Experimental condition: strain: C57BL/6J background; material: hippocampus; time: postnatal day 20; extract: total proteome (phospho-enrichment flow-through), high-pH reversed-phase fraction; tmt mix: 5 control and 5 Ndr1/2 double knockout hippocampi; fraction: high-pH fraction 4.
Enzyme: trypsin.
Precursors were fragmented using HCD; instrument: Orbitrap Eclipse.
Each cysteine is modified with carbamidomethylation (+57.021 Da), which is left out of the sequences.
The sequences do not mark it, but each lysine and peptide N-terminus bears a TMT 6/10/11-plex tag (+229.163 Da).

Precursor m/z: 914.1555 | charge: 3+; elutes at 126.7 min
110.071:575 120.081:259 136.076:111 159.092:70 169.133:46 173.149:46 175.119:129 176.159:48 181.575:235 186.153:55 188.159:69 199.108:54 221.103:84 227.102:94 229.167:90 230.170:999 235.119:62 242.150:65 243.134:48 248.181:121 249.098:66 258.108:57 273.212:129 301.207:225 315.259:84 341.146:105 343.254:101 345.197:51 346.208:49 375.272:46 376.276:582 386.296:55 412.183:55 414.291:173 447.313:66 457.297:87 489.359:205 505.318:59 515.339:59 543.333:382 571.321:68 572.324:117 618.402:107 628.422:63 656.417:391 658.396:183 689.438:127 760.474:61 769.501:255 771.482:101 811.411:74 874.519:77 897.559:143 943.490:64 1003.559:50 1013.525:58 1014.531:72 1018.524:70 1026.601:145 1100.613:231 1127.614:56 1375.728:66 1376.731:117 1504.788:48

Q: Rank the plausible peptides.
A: AIELLQEFSDQHPENAAEIK
Confidence in the match: high, 99%

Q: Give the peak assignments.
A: 376.276 [y1]; 489.359 [y2]; 618.402 [y3]; 689.438 [y4]; 760.474 [y5]; 874.519 [y6]; 1003.559 [y7]; 1100.613 [y8]; 301.207 [b1]; 414.291 [b2]; 543.333 [b3]; 656.417 [b4]; 769.501 [b5]; 897.559 [b6]; 1026.601 [b7]; 1375.728 [b10]; 273.212 [a1]; 386.296 [a2]; 515.339 [a3]; 628.422 [a4]; 199.108 [PE-CO internal]; 227.102 [PE internal]; 235.119 [HP internal]; 242.150 [LQ internal]; 243.134 [IE internal]; 258.108 [QE internal]; 341.146 [PEN internal]; 412.183 [PENA internal]; 110.071 [immonium H]; 120.081 [immonium F]; 230.170 [tag ion]

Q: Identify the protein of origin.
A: Signal recognition particle subunit SRP72 (Srp72, F8VQC1), residues 357 to 376.

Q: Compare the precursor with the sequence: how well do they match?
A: The deviation from the calculated m/z of 914.1568 is -1.4 ppm.